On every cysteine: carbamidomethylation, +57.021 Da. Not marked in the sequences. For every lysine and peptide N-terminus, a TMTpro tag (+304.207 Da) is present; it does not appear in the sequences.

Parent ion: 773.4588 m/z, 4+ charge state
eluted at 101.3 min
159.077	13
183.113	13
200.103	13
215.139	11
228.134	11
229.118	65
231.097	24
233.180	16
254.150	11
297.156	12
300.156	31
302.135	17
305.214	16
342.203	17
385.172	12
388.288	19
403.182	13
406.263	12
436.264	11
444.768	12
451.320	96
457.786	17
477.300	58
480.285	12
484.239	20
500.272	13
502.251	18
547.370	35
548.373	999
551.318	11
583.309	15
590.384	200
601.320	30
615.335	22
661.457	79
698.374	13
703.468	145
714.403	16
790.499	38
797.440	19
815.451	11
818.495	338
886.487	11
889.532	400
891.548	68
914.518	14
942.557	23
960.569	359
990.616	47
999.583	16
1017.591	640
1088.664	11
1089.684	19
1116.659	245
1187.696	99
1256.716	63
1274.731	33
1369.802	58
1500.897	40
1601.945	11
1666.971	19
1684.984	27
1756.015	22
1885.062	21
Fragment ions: 451.320 (y1 +K); 548.373 (y2 +P); 661.457 (y3 +I); 790.499 (y4 +E); 891.548 (y5 +T); 990.616 (y6 +V); 1089.684 (y7 +V); 406.263 (b1 +T); 477.300 (b2 +A); 590.384 (b3 +L); 703.468 (b4 +L); 818.495 (b5 +D); 889.532 (b6 +A); 960.569 (b7 +A); 1017.591 (b8 +G); 1116.659 (b9 +V); 1187.696 (b10 +A); 1274.731 (b11 +S); 1500.897 (b13 +LL); 1601.945 (b14 +T); 942.557 (b7-H2O); 999.583 (b8-H2O); 1256.716 (b11-H2O); 1369.802 (b12-H2O); 1684.984 (b15-H2O); 1756.015 (b16-H2O); 1885.062 (b17-H2O); 1088.664 (a9); 159.077 (int(AS)); 200.103 (int(AAG)); 215.139 (int(LT)); 228.134 (int(AGV)); 229.118 (int(LD)); 231.097 (int(TE)); 300.156 (int(LDA)); 302.135 (int(TAE)); 342.203 (int(LLD)); 403.182 (int(TTAE)); 305.214 (cleaved tag)
Peptide matches:
1. TALLDAAGVASLLTTAEVVVTEIPK, probability 99%
Chemical formula: C127[13C]14H242N28[15N]4O43 | Precursor mass error: -0.8 ppm | Order taken from the database: T15-V18

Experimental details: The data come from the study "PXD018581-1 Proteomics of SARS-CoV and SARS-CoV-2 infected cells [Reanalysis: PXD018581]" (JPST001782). Sample conditions: organism: Homo sapiens; strain: H1299; material: cells. Peptides were generated by digestion with trypsin. Measured on Q Exactive HF-X.